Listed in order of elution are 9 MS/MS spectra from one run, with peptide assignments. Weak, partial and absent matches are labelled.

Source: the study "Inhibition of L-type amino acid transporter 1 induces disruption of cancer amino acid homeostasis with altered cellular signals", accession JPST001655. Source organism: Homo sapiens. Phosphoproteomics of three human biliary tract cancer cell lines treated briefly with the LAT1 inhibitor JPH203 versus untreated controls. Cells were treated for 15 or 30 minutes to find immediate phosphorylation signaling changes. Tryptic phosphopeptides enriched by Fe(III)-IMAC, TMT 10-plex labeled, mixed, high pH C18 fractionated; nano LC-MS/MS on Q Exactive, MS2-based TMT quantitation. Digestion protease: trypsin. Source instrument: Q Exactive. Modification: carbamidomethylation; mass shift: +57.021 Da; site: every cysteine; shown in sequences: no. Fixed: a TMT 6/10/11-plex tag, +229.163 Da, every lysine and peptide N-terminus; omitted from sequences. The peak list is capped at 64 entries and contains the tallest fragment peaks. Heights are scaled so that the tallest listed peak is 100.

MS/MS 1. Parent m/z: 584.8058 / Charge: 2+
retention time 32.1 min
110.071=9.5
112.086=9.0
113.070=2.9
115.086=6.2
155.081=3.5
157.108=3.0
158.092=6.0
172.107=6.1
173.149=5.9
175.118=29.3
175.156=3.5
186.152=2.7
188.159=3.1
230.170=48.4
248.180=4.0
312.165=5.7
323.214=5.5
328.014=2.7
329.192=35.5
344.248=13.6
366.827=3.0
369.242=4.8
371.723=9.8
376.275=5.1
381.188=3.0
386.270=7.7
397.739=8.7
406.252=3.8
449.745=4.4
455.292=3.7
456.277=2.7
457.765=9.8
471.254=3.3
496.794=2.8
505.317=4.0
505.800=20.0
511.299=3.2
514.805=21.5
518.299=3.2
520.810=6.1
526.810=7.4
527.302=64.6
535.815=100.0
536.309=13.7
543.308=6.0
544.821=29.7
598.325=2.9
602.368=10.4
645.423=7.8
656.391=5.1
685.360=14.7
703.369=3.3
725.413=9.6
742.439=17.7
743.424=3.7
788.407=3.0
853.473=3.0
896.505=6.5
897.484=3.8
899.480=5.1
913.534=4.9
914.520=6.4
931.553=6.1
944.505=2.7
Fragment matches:
535.815,prec-H3PO4^2
230.170,tag ion
329.192,y3
175.118,y1
742.439,b5-H3PO4
685.360,y7-H3PO4
371.723,b5-H3PO4^2
112.086,Imm-R-NH3
386.270,b1
896.505,b7-H3PO4
543.308,b3-NH3
158.092,y1-NH3
312.165,y3-NH3
656.391,b4-NH3
455.292,b2-H2O
511.299,y5-H3PO4
157.108,y1-H2O
598.325,y6-H3PO4
456.277,b2-NH3
Candidate: RSSLS(ph)PGR, probability 0.95
Modifications: phosphorylation on S5; Elemental formula: C42[13C]4H83N15[15N]O17P; Calculated monoisotopic mass: 1167.5964 Da; Observed mass: 1167.597 Da

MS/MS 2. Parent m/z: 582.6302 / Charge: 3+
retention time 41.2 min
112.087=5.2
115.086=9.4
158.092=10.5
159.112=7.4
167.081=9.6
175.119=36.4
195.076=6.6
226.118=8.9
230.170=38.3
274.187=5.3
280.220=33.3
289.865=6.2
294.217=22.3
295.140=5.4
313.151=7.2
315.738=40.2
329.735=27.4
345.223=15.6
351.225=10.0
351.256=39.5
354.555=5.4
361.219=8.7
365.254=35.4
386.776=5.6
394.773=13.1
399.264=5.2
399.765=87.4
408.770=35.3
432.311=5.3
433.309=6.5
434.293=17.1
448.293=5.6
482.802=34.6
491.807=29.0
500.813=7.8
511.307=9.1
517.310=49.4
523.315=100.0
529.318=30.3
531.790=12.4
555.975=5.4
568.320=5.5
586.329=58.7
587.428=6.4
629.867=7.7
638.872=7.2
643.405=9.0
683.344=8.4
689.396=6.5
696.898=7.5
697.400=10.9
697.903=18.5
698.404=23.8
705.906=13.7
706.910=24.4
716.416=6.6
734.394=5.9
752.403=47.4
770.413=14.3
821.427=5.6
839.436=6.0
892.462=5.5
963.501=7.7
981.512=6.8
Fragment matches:
399.765,b4-H3PO4^2
586.329,y5
752.403,y7-H3PO4
230.170,tag ion
175.119,y1
365.254,b3^2
329.735,b2^2
294.217,b1^2
531.790,b6-H3PO4^2
158.092,y1-NH3
361.219,y3
313.151,int PQS
587.428,b1
448.293,b5-H3PO4^2
568.320,y5-H2O
295.140,int PQS-H2O
274.187,y2
112.087,Imm-R-NH3
Candidate: KAAS(ph)PS(ph)PQSVR, probability 0.99
Modifications: phosphorylation on S4 and phosphorylation on S6; Elemental formula: C63[13C]8H124N18[15N]2O26P2; Calculated monoisotopic mass: 1744.8680 Da; Observed mass: 1744.869 Da

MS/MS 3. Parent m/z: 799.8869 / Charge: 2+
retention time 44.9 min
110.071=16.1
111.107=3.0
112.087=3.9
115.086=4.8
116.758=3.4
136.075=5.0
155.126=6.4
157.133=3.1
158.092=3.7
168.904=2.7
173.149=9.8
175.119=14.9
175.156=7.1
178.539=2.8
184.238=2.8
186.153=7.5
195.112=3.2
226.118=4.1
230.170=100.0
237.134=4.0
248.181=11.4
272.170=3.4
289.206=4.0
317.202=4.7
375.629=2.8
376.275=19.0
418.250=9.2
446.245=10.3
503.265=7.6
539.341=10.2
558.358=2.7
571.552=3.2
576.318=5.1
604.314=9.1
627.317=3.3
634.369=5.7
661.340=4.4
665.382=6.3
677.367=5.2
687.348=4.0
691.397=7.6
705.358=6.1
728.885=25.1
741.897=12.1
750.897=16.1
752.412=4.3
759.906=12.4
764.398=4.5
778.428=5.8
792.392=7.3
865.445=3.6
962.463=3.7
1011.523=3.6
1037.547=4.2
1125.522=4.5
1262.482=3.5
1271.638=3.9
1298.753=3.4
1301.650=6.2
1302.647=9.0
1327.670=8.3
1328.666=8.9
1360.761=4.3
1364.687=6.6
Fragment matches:
230.170,tag ion
376.275,y1
750.897,prec-H3PO4^2
446.245,b2
539.341,y2
418.250,a2
604.314,b4
503.265,b3
792.392,b6
705.358,b5
677.367,a5
576.318,a4
136.075,Imm-Y
317.202,b1
764.398,a6
1125.522,b9-H3PO4
687.348,b5-H2O
289.206,a1
962.463,b8-H3PO4
Candidate: SEGTTSTS(ph)YK, probability 0.50; or SEGTTST(ph)SYK, probability 0.45
Observed mass: 1597.759 Da

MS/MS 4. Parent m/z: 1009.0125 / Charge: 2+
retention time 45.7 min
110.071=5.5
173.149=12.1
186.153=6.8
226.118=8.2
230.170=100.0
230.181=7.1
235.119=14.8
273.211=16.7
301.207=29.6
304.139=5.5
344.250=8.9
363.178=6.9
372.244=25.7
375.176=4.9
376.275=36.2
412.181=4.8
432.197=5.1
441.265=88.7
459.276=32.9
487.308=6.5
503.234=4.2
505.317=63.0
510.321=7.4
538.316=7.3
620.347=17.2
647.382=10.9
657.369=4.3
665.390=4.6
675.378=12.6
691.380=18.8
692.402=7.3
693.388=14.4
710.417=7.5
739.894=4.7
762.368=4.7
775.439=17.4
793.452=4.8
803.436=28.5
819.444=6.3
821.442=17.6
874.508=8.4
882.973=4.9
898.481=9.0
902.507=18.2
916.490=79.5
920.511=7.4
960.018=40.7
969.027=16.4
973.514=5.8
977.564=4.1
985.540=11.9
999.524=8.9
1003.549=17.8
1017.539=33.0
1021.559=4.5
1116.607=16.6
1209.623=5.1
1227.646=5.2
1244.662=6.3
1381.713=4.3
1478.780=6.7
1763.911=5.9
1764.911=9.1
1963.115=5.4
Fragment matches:
230.170,tag ion
441.265,b3-H3PO4
916.490,y6
505.317,y2
960.018,prec-H3PO4^2
376.275,y1
1017.539,y7
301.207,b1
803.436,b6-H3PO4
372.244,b2
691.380,y4
902.507,b7-H3PO4
1003.549,b8-H3PO4
620.347,y3
273.211,a1
1116.607,y8
235.119,int PH
675.378,b5-H3PO4
898.481,y6-H2O
344.250,a2
999.524,y7-H2O
226.118,int PQ
538.316,b4-H3PO4
363.178,int PHQ
1478.780,y11
487.308,y2-H2O
1244.662,y9
819.444,y5
110.071,Imm-H
1227.646,y9-NH3
412.181,int PQAD
739.894,y11^2
1381.713,y10
Candidate: AAS(ph)PHQVTPQADEK, probability 0.99
Modifications: phosphorylation on S3; Elemental formula: C78[13C]8H140N21[15N]2O30P; Calculated monoisotopic mass: 2016.0083 Da; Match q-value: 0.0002; Observed mass: 2016.010 Da

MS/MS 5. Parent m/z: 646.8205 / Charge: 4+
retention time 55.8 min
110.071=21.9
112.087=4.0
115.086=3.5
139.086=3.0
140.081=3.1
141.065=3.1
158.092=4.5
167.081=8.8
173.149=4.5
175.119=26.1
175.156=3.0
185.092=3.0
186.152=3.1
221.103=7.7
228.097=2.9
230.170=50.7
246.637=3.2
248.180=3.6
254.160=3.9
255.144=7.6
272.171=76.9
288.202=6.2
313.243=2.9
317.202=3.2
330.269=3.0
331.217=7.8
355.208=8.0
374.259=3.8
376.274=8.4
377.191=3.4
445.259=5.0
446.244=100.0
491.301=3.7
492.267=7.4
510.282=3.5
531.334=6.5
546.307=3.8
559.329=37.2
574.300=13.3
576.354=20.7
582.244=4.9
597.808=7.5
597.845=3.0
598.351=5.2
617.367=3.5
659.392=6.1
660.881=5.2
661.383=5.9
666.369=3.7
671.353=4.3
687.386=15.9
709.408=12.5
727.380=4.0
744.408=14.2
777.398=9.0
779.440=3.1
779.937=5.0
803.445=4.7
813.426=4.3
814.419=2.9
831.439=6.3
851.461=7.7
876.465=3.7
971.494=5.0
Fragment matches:
446.244,b2
272.171,y2
230.170,tag ion
559.329,b3
175.119,y1
110.071,Imm-H
687.386,b4
744.408,b5
709.408,y11-H3PO4^2
777.398,y7-H3PO4
167.081,int PS-H2O
355.208,y3-H3PO4
331.217,b1
255.144,y2-NH3
492.267,y4-H3PO4
531.334,a3
831.439,b6
659.392,a4
661.383,y10-H3PO4^2 13C
660.881,y10-H3PO4^2
971.494,b8-H3PO4
803.445,a6
158.092,y1-NH3
813.426,b6-H2O
727.380,b5-NH3
112.087,Imm-R-NH3
254.160,y2-H2O
876.465,y8-H3PO4
617.367,y9-H3PO4^2
246.637,y4-H3PO4^2
185.092,int PS
814.419,b6-NH3
Candidate: TDLQGSAS(ph)PSKVEGVHT(ph)PR, probability 0.98
Modifications: phosphorylation on S8 and phosphorylation on T17; Elemental formula: C98[13C]8H178N28[15N]2O40P2; Calculated monoisotopic mass: 2583.2501 Da; Observed mass: 2583.253 Da

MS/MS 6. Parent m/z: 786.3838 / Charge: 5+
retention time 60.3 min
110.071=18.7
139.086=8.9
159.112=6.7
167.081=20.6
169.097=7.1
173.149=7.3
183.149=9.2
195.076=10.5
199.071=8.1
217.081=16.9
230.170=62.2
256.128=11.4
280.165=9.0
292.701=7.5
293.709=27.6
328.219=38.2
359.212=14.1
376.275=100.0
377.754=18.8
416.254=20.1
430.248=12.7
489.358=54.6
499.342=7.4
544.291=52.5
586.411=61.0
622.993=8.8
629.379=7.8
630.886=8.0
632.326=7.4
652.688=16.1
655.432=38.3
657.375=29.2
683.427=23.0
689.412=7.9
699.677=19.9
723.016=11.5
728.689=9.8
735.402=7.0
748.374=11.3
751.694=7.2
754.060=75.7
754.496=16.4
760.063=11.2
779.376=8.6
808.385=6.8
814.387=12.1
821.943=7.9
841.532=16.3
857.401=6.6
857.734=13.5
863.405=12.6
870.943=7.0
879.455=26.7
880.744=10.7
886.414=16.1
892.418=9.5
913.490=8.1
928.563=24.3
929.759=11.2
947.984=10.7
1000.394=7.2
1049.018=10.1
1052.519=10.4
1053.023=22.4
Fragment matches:
376.275,y1
230.170,tag ion
586.411,y3
489.358,y2
544.291,b3
655.432,y4-H3PO4
328.219,y4-H3PO4^2
657.375,b4
293.709,y3^2
928.563,y7-H3PO4
377.754,y5-H3PO4^2
110.071,Imm-H
217.081,int SE
754.496,y5-H3PO4
841.532,y6-H3PO4
359.212,b1
430.248,b2
779.376,y12^2
913.490,b6
199.071,int SE-H2O
821.943,b10^2
629.379,a4
735.402,y4-H2O
Candidate: EANLQQNEEKNHSDSSTSESEVSSVS(ph)PLK, probability 0.99
Modifications: phosphorylation on S26; Elemental formula: C151[13C]12H267N41[15N]3O65P; Calculated monoisotopic mass: 3926.8991 Da; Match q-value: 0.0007; Observed mass: 3926.883 Da

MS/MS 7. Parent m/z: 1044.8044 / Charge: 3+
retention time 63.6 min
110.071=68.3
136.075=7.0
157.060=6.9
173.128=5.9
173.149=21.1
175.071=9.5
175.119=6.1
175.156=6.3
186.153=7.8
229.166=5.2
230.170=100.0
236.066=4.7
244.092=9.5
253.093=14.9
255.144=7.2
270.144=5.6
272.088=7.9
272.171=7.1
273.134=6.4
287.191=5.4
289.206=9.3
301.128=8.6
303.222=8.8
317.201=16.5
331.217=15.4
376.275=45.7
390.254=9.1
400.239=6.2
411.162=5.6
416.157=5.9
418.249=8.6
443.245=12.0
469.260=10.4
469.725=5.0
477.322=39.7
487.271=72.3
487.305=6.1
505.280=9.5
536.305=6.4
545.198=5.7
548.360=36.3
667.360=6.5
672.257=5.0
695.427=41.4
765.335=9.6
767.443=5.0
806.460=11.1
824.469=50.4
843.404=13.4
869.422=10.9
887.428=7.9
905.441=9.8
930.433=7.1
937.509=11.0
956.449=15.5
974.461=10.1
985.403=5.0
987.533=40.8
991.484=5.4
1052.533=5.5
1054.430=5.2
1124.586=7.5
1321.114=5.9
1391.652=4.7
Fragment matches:
230.170,tag ion
487.271,b3-H3PO4
110.071,Imm-H
824.469,y5
376.275,y1
695.427,y4
987.533,y6
477.322,y2
548.360,y3
317.201,b1
253.093,int DH
806.460,y5-H2O
765.335,b5-H2O
175.071,int SS
289.206,a1
390.254,a2
301.128,int HY
418.249,b2
887.428,b7-H3PO4
1124.586,y7
136.075,Imm-Y
157.060,int SS-H2O
273.134,int HY-CO
400.239,b2-H2O
416.157,int DHY
545.198,int DHYE
1054.430,b8-H2O
985.403,b7
Candidate: STS(ph)PTSDSISSSSSSADDHYEFATK, probability 0.65; or STSPT(ph)SDSISSSSSSADDHYEFATK, probability 0.20; or STSPTS(ph)DSISSSSSSADDHYEFATK, probability 0.10
Observed mass: 3131.391 Da

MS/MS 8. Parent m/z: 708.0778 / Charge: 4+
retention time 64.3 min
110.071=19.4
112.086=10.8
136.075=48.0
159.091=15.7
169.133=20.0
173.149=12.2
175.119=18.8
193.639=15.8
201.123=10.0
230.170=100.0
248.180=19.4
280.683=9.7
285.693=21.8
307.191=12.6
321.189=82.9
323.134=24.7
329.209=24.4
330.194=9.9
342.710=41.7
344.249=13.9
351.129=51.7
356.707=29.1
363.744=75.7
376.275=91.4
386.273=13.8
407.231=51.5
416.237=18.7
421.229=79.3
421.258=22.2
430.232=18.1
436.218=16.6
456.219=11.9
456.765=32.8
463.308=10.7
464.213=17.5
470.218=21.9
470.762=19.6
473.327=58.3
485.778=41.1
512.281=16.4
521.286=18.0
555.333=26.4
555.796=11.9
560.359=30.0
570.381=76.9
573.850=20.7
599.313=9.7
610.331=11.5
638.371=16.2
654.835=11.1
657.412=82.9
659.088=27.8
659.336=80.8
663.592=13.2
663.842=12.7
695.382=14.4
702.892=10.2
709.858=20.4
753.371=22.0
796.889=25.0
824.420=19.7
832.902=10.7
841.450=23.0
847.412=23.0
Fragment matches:
230.170,tag ion
376.275,y1
321.189,b3-H3PO4^2
659.336,y9-H3PO4^2
421.229,b5-H3PO4^2
570.381,y3
363.744,y4^2
473.327,y2
136.075,Imm-Y
485.778,y6^2
356.707,b4-H3PO4^2
796.889,y12-H3PO4^2
847.412,y13-H3PO4^2
841.450,b5-H3PO4
421.258,y5^2
753.371,y11-H3PO4^2
470.218,b5^2
285.693,y3^2
709.858,y10-H3PO4^2
470.762,b6-H3PO4^2
521.286,b7-H3PO4^2
193.639,b1^2
159.091,Imm-W
386.273,b1
112.086,Imm-R-NH3
201.123,int VT
Candidate: RWS(ph)AEVTSSTYS(ph)DEDRPPK, probability 0.75; or RWS(ph)AEVTSST(ph)YSDEDRPPK, probability 0.20
Observed mass: 2828.282 Da

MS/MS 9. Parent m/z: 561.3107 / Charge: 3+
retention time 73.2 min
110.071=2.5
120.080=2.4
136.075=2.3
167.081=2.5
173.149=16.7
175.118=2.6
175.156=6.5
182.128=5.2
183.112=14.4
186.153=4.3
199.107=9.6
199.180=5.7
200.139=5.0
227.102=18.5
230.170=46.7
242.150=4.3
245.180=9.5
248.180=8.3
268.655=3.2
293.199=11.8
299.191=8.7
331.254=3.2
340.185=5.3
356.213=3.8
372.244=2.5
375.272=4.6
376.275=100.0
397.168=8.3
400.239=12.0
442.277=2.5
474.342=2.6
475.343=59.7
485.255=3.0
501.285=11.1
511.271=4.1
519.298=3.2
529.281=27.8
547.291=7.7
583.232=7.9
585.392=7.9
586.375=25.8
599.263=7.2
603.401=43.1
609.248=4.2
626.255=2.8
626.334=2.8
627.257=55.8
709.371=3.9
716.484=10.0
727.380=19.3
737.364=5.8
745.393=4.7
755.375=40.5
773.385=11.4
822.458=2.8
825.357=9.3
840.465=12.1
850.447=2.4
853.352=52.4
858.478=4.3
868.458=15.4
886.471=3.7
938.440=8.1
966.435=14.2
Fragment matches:
376.275,y1
475.343,y2
627.257,b3
853.352,b5
230.170,tag ion
603.401,y3
755.375,b5-H3PO4
529.281,b3-H3PO4
586.375,y3-NH3
227.102,int EP
868.458,b6-H3PO4
966.435,b6
400.239,b2-H3PO4
716.484,y4
199.107,int EP-CO
825.357,a5
397.168,b1
938.440,a6
585.392,y3-H2O
599.263,a3
340.185,int PEL
242.150,int IQ
609.248,b3-H2O
626.334,b4-H3PO4
Candidate: S(ph)TEPELIQVK, probability 0.98
Modifications: phosphorylation on S1; Elemental formula: C66[13C]8H127N14[15N]2O25P; Calculated monoisotopic mass: 1680.9105 Da; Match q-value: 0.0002; Observed mass: 1680.910 Da